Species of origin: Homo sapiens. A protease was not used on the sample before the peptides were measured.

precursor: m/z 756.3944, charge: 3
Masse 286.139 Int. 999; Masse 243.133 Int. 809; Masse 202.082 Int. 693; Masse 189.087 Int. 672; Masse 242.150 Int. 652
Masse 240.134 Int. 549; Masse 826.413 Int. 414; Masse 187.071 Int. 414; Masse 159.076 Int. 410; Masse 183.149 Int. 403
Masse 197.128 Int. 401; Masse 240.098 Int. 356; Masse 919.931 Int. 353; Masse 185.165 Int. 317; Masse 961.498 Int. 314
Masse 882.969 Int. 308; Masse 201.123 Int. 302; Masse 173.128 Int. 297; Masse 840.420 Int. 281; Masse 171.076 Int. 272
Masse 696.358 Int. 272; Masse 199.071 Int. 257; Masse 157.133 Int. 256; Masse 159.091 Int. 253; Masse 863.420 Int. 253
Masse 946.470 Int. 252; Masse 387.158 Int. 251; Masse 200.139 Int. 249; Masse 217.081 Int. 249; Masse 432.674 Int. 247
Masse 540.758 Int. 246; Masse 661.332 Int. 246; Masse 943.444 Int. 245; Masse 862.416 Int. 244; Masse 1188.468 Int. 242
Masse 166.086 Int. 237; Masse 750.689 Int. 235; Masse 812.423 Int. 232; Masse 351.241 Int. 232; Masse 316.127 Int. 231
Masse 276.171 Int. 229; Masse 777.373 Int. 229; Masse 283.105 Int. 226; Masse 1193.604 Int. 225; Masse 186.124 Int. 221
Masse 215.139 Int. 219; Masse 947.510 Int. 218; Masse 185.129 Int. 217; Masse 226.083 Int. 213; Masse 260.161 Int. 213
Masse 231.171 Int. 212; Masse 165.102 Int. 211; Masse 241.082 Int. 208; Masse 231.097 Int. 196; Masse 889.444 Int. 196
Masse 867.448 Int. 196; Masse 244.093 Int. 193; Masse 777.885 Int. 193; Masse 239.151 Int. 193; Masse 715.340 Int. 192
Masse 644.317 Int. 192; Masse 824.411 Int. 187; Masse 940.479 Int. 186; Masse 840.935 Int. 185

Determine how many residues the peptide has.
The peptide has 20 residues.

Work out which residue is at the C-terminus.
Leucine or isoleucine, L/I.

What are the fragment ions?
y2 at 260.161, b2 at 202.082, b3 at 316.127, b4 at 387.158, b7 at 715.340, b9 at 943.444, b10²⁺ at 540.758, b11 at 1193.604, b12²⁺ at 661.332, b17²⁺ at 940.479, y2-H2O at 242.150, y2-NH3 at 243.133, b15-H2O²⁺ at 824.411

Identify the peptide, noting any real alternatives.
  SNNAKEAVEHLQKSELTQQL | 99%

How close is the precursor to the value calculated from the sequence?
Referenced to the computed m/z of 756.3924, the error is +2.7 ppm.

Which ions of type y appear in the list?
y2.

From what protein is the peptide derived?
Apolipoprotein A-IV (APOA4, P06727), residues 39 to 58.